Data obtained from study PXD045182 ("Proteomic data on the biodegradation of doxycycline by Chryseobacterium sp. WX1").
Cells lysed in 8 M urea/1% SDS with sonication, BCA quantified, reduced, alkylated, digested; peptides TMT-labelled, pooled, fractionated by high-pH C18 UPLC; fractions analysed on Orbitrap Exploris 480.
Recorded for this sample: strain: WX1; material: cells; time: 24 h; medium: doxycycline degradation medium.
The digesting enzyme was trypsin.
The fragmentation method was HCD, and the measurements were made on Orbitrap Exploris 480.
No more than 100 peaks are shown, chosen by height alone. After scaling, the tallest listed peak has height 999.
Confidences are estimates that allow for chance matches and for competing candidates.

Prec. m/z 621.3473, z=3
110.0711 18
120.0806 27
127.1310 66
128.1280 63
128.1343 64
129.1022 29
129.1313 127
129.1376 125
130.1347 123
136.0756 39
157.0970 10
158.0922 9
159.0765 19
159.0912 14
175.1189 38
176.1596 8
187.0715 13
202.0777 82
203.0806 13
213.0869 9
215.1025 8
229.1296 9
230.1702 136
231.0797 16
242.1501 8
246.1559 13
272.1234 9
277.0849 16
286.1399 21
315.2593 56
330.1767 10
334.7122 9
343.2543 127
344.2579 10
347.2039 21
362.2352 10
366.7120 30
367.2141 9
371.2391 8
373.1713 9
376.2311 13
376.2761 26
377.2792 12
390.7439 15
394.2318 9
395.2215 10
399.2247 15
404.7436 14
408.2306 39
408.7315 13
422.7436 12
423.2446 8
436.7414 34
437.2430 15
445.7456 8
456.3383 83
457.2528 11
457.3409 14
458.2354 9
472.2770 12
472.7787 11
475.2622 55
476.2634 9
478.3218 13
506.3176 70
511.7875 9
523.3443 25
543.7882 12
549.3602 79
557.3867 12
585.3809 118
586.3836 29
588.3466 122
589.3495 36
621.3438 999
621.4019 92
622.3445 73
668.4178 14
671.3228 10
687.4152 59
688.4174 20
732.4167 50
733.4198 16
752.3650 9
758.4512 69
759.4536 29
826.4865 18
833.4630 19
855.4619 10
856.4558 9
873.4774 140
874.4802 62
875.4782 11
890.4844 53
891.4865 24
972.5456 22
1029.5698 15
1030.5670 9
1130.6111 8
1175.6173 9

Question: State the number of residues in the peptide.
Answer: It contains 15 residues.

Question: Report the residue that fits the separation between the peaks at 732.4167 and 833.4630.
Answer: The gap equals 101.0463 and corresponds to threonine (T), which has a residue mass of 101.0477.

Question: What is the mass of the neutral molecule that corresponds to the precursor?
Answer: (m/z − 1.00728) × 3 = 1861.020 Da.

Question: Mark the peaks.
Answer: parent+++ 621.34; y8 873.48; cleaved tag 230.17; b1 343.25; reporter ion 129.13; reporter ion 129.14; reporter ion 130.13; y5 588.35; b3 585.38; b2 456.34; y7 758.45; reporter ion 127.13; reporter ion 128.13; reporter ion 128.13; y8 isotope 874.48; y6 687.42; a1 315.26; y4 475.26; b6 890.48; b4 732.42; y1 175.12; y5 isotope 589.35; b3 isotope 586.38; y7 isotope 759.45; internal GV-CO 129.10; b6 isotope 891.49; y9 972.55; y3 347.20; internal VDA 286.14; y6 isotope 688.42; b5 833.46; internal TG 159.08; b6-CH4SO 826.49; internal EM(+15.99) 277.08; b4 isotope 733.42; internal DAVI 399.22; y10 1029.57; b4-CH4SO 668.42; b2 isotope 457.34; y2 246.16; internal DA 187.07; a3 557.39; y4-H2O 457.25; y8 2nd isotope 875.48; b1 isotope 344.26; y3-NH3 330.18; internal GV 157.10; y8-H2O 855.46; internal GVD 272.12; y2-NH3 229.13; b9 1175.62; y4-NH3 458.24; internal TGVD 373.17; y4 isotope 476.26; y1-NH3 158.09; y10 isotope 1030.57; internal IQ 242.15; y11 1130.61; internal VD 215.10

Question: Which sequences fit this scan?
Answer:
1) (+229.16)-LIEM(+15.99)TGVDAVIQTAR - near certain, 99%

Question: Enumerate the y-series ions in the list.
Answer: y1, y2, y3, y4, y5, y6, y7, y8, y9, y10 and y11.

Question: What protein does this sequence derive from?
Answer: Peptidoglycan glycosyltransferase (AOB46_08595, A0A0N1KS79, Chryseobacterium indologenes), residues 534 to 548; it is shared, with other genes numbering 2.

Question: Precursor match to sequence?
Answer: The calculated value is m/z 621.3467, and the resulting error is +1.0 ppm.

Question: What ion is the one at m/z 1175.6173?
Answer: At m/z 1175.6173 the ion is b9, which denotes the first 9 residues (LIEMTGVDA), charge 1+.